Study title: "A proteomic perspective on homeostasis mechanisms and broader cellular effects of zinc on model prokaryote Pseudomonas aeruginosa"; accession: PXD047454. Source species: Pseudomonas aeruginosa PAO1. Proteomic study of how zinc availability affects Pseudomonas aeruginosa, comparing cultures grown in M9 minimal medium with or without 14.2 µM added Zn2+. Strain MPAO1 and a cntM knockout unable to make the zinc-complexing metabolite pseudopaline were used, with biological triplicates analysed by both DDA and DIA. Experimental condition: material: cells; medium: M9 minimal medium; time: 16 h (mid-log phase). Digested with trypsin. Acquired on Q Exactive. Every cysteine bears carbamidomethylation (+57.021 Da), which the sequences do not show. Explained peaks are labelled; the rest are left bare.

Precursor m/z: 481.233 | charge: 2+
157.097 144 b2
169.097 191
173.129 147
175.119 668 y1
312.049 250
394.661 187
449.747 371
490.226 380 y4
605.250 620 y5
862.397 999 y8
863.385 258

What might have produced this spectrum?
VGSLDEADR (prob. 99%)

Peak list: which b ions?
b2.

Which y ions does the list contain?
y1, y4, y5 and y8.